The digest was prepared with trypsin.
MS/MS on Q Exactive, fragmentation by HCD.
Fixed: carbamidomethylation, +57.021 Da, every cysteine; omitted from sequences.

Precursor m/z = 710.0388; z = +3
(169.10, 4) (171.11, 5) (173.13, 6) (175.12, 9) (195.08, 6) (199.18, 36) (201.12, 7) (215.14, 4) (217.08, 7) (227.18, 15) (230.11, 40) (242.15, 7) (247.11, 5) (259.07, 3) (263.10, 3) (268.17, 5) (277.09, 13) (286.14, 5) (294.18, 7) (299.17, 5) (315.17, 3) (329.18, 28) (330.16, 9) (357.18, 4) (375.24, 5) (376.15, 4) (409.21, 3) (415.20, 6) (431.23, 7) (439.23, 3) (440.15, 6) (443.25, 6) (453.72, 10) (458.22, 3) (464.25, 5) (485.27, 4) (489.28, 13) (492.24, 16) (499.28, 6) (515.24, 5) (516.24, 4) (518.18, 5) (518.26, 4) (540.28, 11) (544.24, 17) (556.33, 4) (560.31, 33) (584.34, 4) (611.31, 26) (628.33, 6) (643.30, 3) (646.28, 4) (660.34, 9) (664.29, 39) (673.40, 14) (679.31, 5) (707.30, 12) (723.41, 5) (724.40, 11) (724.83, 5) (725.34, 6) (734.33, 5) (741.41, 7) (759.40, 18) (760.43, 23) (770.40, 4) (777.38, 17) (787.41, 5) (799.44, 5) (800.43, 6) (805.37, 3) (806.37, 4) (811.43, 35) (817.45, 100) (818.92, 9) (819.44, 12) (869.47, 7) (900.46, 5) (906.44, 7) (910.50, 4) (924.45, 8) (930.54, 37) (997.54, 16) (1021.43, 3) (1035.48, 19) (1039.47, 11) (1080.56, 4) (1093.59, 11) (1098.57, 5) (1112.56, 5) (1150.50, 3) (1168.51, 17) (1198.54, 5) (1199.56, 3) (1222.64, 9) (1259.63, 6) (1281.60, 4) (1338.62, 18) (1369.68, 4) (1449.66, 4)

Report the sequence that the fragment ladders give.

The precursor, m/z 710.0388 with charge state 3+, has neutral mass 2127.095 Da.

y ladder (C-terminus first), start = water + proton (19.018):
y1 175.12: +156.10 = R
y3 439.23: +264.11 = a mass that would fit T + Y
y4 540.28: +101.05 = T
y5 611.31: +71.03 = A
y6 724.40: +113.09 = L/I
y7 811.43: +87.03 = S
y8 910.50: +99.07 = V
y9 997.54: +87.04 = S
y10 1112.56: +115.02 = D
y11 1259.63: +147.07 = F
What is left from the last y ion to MH+: 868.47 = a gap, not read here

The b ladder begins at 1.007 (a proton) and is read from the N-terminus:
b2 201.12: +200.11 = a mass that would fit L/I + S, or T + V
b3 315.17: +114.05 = N
b5 485.27: +170.10 = a mass that would fit A + V, or G + L/I
b6 584.34: +99.07 = V
b 770.40: +186.06 = a mass that would fit W, or A + D, or E + G
b 869.47: +99.07 = V

Result: [gap 200.11]N[gap 170.10]V[gap 186.06]VFDSVSLAT[gap 264.11]R, incomplete where a mass is shown. L is written for L/I.

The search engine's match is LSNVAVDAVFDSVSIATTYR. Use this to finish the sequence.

200.11 Da is LS, whose residues add up to 200.116.
170.10 Da is VA, whose residues add up to 170.106.
186.06 Da is DA, whose residues add up to 186.064.
264.11 Da is TY, whose residues add up to 264.111.
Peptide mass: 2127.085 Da (calculated).

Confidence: 0.99
What each peak is:
a2	173.13
y1	175.12
b2	201.12
b3	315.17
y3	439.23
b5	485.27
y4	540.28
b6	584.34
y5	611.31
y6	724.40
b8	770.40
y7	811.43
b9	869.47
y8	910.50
y9	997.54
y10	1112.56
y11	1259.63